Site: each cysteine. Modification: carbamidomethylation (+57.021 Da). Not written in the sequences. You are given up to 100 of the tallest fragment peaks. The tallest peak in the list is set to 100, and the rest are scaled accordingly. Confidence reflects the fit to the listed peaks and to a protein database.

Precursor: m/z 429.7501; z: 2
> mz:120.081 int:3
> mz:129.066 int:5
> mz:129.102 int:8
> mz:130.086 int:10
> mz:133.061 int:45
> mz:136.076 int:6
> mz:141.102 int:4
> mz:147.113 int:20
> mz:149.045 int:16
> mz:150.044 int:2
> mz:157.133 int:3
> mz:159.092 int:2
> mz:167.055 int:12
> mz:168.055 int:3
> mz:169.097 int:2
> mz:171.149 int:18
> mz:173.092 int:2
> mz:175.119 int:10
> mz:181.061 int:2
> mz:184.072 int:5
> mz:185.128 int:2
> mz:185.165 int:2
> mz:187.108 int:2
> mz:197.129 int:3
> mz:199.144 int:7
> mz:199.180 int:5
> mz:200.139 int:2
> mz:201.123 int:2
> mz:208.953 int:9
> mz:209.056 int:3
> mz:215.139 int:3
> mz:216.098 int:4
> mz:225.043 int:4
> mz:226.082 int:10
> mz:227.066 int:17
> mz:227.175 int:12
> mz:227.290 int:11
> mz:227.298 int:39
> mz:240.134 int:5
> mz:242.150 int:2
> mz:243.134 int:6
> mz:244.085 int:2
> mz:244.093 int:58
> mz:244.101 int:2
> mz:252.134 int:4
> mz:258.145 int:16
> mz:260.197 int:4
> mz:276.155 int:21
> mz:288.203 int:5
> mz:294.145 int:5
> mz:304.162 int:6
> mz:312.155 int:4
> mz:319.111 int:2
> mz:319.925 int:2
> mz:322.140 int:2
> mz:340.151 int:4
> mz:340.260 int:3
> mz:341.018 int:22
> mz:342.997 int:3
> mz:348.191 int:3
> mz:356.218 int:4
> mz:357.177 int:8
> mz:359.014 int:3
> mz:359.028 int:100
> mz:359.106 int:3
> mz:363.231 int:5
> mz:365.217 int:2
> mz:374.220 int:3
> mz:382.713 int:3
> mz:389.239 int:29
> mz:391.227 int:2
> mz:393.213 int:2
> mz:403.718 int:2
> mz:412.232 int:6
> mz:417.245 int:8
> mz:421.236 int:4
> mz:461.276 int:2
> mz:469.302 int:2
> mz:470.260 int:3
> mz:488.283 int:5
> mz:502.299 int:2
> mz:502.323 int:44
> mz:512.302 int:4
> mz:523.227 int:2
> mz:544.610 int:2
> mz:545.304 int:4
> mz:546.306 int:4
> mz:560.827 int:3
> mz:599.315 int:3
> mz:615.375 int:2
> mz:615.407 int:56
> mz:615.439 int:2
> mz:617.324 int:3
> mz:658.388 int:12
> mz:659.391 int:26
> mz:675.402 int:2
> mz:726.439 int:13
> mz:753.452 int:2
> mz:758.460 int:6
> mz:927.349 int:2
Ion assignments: y1-H2O 129.102, y1-NH3 130.086, y1 147.113, a2 216.098, b2-H2O 226.082, b2-NH3 227.066, b2 244.093, y2-H2O 258.145, y2 276.155, b3-NH3 340.151, ILL internal 340.260, LLE internal 356.218, b3 357.177, y6-H2O(2+) 363.231, y3 389.239, p-NH3(2+) 421.236, ILLE internal 469.302, b4 470.260, y4 502.323, y5 615.407, y6-NH3 726.439
Suggested sequence: DQILLEK
Certainty: fair
Could also be: -

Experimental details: Material from Homo sapiens was analysed. Digestion of the proteins employed trypsin. Spectra from Orbitrap Exploris 480, fragmentation method HCD.